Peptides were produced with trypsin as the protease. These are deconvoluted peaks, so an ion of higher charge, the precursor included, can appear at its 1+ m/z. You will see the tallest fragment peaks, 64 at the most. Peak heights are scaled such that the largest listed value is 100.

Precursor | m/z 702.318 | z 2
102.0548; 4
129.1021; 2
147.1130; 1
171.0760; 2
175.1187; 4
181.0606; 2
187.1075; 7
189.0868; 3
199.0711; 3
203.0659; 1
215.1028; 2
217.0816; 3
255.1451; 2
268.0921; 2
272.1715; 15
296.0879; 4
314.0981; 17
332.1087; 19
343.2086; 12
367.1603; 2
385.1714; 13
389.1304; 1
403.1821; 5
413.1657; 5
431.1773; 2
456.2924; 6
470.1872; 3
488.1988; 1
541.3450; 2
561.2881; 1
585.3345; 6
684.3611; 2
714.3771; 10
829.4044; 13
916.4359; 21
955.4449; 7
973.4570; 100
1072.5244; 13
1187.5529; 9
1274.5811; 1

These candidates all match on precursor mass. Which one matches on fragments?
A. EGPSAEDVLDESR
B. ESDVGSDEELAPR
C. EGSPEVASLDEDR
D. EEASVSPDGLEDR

Answer B: ESDVGSDEELAPR. The number of matched b and y ions is 2 for A, 16 for B, 3 for C and 2 for D.

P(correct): 99%
Fragment ions:
| m/z | ion |
|---|---|
| 973.4570 | y(9) |
| 916.4359 | y(8) |
| 332.1087 | b(3) |
| 314.0981 | b(3)-H2O |
| 272.1715 | y(2) |
| 829.4044 | y(7) |
| 1072.5244 | y(10) |
| 343.2086 | y(3) |
| 714.3771 | y(6) |
| 1187.5529 | y(11) |
| 955.4449 | y(9)-H2O |
| 187.1075 | internal DV-CO |
| 456.2924 | y(4) |
| 585.3345 | y(5) |
| 403.1821 | a(4) |
| 413.1657 | b(4)-H2O |
| 175.1187 | y(1) |
| 102.0548 | a(1) |
| 199.0711 | b(2)-H2O |
| 217.0816 | b(2) |
| 189.0868 | a(2) |
| 470.1872 | b(5)-H2O |
| 431.1773 | b(4) |
| 215.1028 | internal DV |
| 255.1451 | y(2)-NH3 |
| 1274.5811 | y(12) |
| 488.1988 | b(5) |
| 389.1304 | internal GSDE |
| 203.0659 | internal SD |